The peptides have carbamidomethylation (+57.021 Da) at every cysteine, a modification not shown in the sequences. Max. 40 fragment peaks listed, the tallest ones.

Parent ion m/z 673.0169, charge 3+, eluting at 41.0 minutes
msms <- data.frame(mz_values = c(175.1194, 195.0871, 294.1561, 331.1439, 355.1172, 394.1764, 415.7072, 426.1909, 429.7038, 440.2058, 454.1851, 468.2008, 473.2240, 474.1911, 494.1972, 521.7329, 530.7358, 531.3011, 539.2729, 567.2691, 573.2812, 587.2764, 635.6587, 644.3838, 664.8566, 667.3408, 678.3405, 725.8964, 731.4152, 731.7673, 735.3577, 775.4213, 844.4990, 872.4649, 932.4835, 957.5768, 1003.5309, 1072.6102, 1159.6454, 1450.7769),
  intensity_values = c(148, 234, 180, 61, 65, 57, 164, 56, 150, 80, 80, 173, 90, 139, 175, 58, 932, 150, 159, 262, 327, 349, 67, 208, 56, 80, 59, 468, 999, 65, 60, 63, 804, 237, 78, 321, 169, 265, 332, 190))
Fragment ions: y1 at 175.12 | y3 at 531.30 | y4 at 644.38 | y5 at 731.42 | y6 at 844.50 | y7 at 957.58 | y8 at 1072.61 | y9 at 1159.65 | y12 at 1450.78 | y12(2+) at 725.90 | y13(2+) at 775.42 | y15(2+) at 872.46 | b3 at 331.14 | b4 at 468.20 | b5 at 567.27 | b8(2+) at 429.70 | b9(2+) at 473.22 | b10(2+) at 530.74 | b11(2+) at 587.28 | b10-H2O(2+) at 521.73 | a4 at 440.21 | a5 at 539.27 | p-NH3(3+) at 667.34 | internal-GH at 195.09 | internal-GHV at 294.16 | internal-CGH at 355.12 | internal-CGHV at 454.19 | internal-PGHSD at 494.20
Interpretation: LCGHVPGHSDILSLK(gg)NR (near certain, 99%)
Theoretical neutral mass: 2016.0323 Da | Cleavages seen: 12 of 16 | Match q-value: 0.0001 | Protein match: Telomerase protein component 1 (Tep1, P97499) | Residues: 4-20 | Neutral mass: 2016.029 Da

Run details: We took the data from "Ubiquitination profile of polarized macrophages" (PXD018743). This sample is of Mus musculus origin. Sample details: material: macrophages; treatment: vehicle (PBS); extract: K-ε-GG ubiquitin remnant peptide enrichment. The digestion used trypsin. Instrument and fragmentation method: Q Exactive, HCD.